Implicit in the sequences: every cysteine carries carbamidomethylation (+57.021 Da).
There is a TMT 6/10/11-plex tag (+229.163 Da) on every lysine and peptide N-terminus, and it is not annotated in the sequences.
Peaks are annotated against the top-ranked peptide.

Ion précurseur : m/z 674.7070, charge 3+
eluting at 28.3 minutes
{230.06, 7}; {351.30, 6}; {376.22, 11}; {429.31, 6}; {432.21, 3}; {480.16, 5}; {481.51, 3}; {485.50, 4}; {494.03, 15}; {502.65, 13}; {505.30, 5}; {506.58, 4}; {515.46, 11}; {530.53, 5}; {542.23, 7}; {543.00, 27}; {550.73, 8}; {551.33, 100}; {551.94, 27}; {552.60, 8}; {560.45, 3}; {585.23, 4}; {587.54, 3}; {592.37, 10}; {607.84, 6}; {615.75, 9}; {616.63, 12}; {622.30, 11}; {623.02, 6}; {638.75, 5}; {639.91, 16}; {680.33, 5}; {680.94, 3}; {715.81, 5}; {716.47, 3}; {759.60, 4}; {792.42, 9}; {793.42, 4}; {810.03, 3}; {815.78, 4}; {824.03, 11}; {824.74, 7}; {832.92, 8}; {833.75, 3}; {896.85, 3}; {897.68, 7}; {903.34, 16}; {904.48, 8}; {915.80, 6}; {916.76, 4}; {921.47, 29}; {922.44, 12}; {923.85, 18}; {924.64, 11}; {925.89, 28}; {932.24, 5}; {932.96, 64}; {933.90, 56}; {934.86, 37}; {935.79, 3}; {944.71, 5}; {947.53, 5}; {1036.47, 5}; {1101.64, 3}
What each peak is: 376.22 [y(1)], 505.30 [y(2)], 592.37 [y(3)], 792.42 [y(5)], 921.47 [y(6)], 1036.47 [y(7)], 587.54 [b(1)], 429.31 [b(3)++], 494.03 [b(4)++], 1101.64 [b(5)], 551.33 [b(5)++], 615.75 [b(6)++], 680.33 [b(7)++], 759.60 [b(9)++], 824.03 [b(10)++], 793.42 [y(5) isotope], 922.44 [y(6) isotope]
Rank 1: KRNEDEEASEK, probability 0.99
Modifications: only the fixed ones
Precursor mass error: -0.3 ppm
Intensity explained: 32%
Neutral mass: 2021.099 Da

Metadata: The sample derives from Pelagomonas calceolata. Conditions of this sample: strain: CCMP1756; material: cells; medium: Aquil synthetic seawater; mixed conditions: iron replete, deplete and resupply at high and low light, day and night, plus pooled reference; fraction: 4. Proteins were digested with trypsin. Fragmentation: CID; instrument: LTQ Orbitrap Velos. Fragment masses are of low resolution, good to about 0.5 m/z.